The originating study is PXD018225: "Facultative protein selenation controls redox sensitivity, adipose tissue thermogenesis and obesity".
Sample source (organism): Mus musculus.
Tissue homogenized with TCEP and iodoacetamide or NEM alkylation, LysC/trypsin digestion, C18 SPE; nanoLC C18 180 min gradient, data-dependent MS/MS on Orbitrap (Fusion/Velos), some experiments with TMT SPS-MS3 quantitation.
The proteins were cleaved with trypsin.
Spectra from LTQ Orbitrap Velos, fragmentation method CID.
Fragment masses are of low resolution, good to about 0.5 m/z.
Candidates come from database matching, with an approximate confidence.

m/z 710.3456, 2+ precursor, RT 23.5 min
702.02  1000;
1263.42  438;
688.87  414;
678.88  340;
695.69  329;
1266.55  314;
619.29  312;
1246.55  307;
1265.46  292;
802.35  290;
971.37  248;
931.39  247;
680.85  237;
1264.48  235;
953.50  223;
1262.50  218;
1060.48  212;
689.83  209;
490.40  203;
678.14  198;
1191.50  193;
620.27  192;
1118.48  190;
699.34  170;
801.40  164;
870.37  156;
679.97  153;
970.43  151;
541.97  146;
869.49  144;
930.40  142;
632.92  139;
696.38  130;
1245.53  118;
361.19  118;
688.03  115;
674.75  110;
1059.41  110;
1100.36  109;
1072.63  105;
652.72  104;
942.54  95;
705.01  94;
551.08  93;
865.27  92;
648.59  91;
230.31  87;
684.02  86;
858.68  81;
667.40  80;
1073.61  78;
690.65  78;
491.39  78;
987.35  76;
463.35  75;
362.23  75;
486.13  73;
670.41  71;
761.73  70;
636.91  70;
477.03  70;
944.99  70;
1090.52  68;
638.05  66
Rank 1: (tmt)-MEESYTFQR
Certainty: 0.99
Competing matches: none in contention
Modified residues: a TMT 6/10/11-plex tag on the N-terminus
Molecular formula: C59[13C]4H95N14[15N]O20S
Error: +4.5 ppm
Matched intensity: 16%
Backbone bonds with an ion: 6 of 8
Protein: Protein mono-ADP-ribosyltransferase PARP9 (Parp9, Q8CAS9)
Position in protein: 644-652
Organism: Mus musculus
Neutral mass: 1418.677 Da
Residues the ladder does not order: S4-Y5, F7-Q8
Matched peaks:
m/z 551.08: y4
m/z 801.40: y6
m/z 930.40: y7
m/z 1059.41: y8
m/z 361.19: b1
m/z 490.40: b2
m/z 619.29: b3
m/z 869.49: b5
m/z 970.43: b6
m/z 1245.53: b8
m/z 696.38: y5-H2O
m/z 491.39: b2 isotope